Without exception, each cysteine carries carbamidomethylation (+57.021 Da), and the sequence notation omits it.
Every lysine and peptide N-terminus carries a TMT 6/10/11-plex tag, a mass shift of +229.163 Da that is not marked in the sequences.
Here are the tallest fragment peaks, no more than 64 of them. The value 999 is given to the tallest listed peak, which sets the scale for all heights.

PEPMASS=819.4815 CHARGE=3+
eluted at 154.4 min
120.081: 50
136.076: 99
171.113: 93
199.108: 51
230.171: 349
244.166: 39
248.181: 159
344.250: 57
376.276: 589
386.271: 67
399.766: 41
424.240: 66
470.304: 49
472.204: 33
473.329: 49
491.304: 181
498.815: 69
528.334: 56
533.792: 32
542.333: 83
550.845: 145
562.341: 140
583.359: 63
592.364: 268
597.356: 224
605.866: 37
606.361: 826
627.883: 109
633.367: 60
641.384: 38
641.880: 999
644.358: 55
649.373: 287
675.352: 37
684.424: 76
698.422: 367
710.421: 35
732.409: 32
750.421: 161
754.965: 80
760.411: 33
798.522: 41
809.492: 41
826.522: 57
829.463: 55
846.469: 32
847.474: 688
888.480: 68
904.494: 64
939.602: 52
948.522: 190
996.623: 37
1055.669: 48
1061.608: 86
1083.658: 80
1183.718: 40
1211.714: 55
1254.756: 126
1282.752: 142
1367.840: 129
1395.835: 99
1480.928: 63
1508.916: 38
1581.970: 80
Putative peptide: RPLMVLGSQALLTPTSADK
Probability correct: 99%
PTMs: only the fixed ones
Chemical formula: C103[13C]8H192N26[15N]2O31S
Precursor mass error: -0.5 ppm
Explained intensity: 80%
Protein match: 2-hydroxyacyl-CoA lyase 2 (ILVBL, A1L0T0)
Species: Homo sapiens
Order not fixed by the main ion series: P2-V5
Fragment matches:
- 171.11: internal LG
- 199.11: internal TP
- 230.17: whole tag
- 376.28: y1
- 386.27: b1
- 424.24: y6^2
- 470.30: b6^2
- 472.20: internal PTSAD
- 491.30: y2
- 498.82: b7^2
- 542.33: b8^2
- 562.34: y3
- 597.36: b9-H2O^2
- 606.36: b9^2
- 633.37: b10-NH3^2
- 641.88: b10^2
- 649.37: y4
- 698.42: b11^2
- 710.42: b4-NH3
- 732.41: y5-H2O
- 750.42: y5
- 754.97: b12^2
- 798.52: a5
- 809.49: b5-NH3
- 826.52: b5
- 829.46: y6-H2O
- 847.47: y6
- 939.60: b6
- 948.52: y7
- 996.62: b7
- 1061.61: y8
- 1083.66: b8
- 1183.72: a9
- 1211.71: b9
- 1254.76: a10
- 1282.75: b10
- 1367.84: a11
- 1395.84: b11
- 1480.93: a12
- 1508.92: b12

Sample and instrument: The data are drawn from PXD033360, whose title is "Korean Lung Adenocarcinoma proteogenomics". Origin (species): Homo sapiens. Recorded for this sample: material: lung tissue; clinical group: never-smoker lung adenocarcinoma without EGFR or ALK alteration; extract: tryptic peptides, high-pH reversed-phase fraction, global proteome; fraction: 24. Proteolytic enzyme: trypsin. The instrument in this experiment was Q Exactive; ions were fragmented by HCD.